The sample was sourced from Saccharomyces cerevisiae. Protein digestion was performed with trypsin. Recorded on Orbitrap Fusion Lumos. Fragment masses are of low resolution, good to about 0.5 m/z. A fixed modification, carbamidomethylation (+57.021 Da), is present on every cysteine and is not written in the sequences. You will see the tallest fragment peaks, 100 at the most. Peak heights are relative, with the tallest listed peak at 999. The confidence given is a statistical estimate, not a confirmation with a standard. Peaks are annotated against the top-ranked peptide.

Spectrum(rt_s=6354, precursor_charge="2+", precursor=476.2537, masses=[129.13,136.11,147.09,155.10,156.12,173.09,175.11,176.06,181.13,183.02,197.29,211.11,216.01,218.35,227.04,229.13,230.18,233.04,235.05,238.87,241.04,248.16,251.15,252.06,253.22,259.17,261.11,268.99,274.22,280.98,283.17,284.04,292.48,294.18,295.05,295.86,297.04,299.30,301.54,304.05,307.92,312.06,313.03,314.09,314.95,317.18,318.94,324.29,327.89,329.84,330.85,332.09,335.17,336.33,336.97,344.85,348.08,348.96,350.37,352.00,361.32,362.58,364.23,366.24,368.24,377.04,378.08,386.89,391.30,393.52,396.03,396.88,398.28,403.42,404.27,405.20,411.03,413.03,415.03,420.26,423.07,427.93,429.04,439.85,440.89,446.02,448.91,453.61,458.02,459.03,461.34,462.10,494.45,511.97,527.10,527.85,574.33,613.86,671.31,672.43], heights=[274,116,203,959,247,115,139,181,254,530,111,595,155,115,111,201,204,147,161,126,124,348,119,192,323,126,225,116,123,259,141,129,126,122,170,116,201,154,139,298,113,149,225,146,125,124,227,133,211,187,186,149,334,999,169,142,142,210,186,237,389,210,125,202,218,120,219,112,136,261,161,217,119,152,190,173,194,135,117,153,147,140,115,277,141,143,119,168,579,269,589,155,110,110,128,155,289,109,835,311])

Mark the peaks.
y1 +K at 147.09, y2 +N at 261.11, y3 +S at 348.08, y4 +L at 461.34, y5 +L at 574.33, y6 +P at 671.31, y6^2 at 336.33, b2 +S(ph)I at 280.98, b3 +P at 378.08, b2-98 at 183.02, a2 at 253.22, y6 isotope at 672.43

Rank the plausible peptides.
1. S(ph)IPLLSNK 99%

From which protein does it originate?
Vacuole transporter chaperone complex subunit 5 (VTC5, P38966), residues 241 to 248.

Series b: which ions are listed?
b2 and b3.

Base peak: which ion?
You are looking at y6^2 at m/z 336.33, which corresponds to the last 6 residues (PLLSNK), charge 2+.

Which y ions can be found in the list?
y1, y2, y3, y4, y5 and y6.